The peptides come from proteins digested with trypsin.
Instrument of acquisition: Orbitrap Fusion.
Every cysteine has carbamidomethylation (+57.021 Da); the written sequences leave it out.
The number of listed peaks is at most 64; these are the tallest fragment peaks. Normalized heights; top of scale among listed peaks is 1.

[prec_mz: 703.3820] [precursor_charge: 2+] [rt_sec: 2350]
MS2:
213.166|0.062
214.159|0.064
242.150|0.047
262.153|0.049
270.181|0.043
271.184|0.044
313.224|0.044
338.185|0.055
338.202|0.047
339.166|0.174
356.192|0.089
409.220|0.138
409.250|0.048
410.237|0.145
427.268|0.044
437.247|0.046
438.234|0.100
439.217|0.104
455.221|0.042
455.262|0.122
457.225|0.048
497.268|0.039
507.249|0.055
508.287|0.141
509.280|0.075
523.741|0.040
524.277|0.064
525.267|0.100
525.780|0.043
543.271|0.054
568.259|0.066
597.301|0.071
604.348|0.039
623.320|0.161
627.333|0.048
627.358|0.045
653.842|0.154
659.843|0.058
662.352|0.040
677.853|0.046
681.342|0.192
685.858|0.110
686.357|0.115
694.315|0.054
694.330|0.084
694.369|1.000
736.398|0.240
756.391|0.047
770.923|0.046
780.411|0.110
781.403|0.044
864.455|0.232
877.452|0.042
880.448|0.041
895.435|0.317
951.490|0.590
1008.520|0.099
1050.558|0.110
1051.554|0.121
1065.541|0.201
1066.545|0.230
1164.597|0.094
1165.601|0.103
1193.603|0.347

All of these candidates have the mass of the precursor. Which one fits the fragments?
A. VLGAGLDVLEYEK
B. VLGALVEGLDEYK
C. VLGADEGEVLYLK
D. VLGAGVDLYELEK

The peptide is VLGAGLDVLEYEK (A). Series b and y, matched ions: 11 for A, 6 for B, 5 for C and 7 for D.

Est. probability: 99%
Fragment annotation:
- y3, 439.217
- y4, 568.259
- y5, 681.342
- y6, 780.411
- y7, 895.435
- y8, 1008.520
- y9, 1065.541
- y11, 1193.603
- y11²⁺, 597.301
- y12²⁺, 653.842
- b3, 270.181
- precursor-H2O²⁺, 694.369
- int. LGA, 242.150
- int. DVLE, 457.225
- y9 M+1, 1066.545